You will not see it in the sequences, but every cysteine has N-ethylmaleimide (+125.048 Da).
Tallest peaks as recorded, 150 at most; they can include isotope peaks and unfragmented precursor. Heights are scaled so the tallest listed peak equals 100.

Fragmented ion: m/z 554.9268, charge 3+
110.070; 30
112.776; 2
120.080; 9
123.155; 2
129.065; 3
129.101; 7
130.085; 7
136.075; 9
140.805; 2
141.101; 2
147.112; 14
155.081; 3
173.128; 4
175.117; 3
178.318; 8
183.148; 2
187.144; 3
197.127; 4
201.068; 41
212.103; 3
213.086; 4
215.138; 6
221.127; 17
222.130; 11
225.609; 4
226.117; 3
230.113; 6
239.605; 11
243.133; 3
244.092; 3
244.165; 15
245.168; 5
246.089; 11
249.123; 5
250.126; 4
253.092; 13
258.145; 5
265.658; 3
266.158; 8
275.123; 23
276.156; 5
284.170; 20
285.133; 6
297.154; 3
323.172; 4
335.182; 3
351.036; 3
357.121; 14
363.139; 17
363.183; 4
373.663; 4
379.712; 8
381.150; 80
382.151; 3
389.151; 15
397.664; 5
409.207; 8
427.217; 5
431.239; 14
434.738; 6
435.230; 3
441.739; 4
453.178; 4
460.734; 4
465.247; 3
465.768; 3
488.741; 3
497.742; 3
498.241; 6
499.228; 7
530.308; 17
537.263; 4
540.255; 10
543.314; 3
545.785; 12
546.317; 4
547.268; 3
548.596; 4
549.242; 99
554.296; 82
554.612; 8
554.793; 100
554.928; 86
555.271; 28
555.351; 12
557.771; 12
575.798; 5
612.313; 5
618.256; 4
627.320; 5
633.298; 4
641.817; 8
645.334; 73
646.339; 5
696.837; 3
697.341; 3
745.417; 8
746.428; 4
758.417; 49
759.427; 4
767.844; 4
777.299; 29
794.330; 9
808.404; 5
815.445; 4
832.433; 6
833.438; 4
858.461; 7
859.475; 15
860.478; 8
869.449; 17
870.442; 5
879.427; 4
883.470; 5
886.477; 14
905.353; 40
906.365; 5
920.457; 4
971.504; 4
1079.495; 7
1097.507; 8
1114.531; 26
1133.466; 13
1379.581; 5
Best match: HDQPACQLDVFHK [near certain, 99%]
PTMs: only the fixed ones
Molecular formula: C73H107N21O22S
Backbone bonds with an ion: 11 of 12
Precursor neutral mass: 1661.759 Da
Residues the ladder does not order: H1-D2
Peak assignments:
110.07	Imm-H
120.08	Imm-F
129.10	y1-H2O
130.09	y1-NH3
147.11	y1
226.12	internal QP
239.61	b4 2+
244.09	internal DQ
253.09	b2
265.66	y4 2+
266.16	y2-H2O
275.12	b5 2+
284.17	y2
285.13	internal FH
297.15	internal QPA
323.17	y5 2+
357.12	internal CQ
363.14	b3-H2O
379.71	y6 2+
381.15	b3
382.15	b3 13C
389.15	b6 2+
431.24	y3
434.74	y7-H2O 2+
435.23	y7-NH3 2+
453.18	b7 2+
499.23	internal DVFH
530.31	y4
549.24	b5
554.93	p 3+
557.77	y8 2+
627.32	y5-H2O
633.30	y10-NH3 2+
641.82	y10 2+
645.33	y5
646.34	y5 13C
696.84	y11-H2O 2+
697.34	y11-H2O 2+ 13C
758.42	y6
759.43	y6 13C
777.30	b6
869.45	y7-NH3
886.48	y7
905.35	b7
1097.51	y8-NH3
1114.53	y8
1133.47	b9

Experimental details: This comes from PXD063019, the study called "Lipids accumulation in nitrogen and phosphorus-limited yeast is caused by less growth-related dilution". The study covers Yarrowia lipolytica and Rhodotorula toruloides. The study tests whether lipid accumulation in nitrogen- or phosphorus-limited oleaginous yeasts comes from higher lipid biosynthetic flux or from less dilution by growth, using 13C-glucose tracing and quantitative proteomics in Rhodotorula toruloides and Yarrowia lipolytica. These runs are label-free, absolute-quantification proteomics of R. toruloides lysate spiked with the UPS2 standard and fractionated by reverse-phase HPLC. Experimental condition: strain: IFO0880; material: cells; method: label-free data-dependent acquisition, Orbitrap Fusion Lumos. Protease: trypsin. Fragmentation | HCD.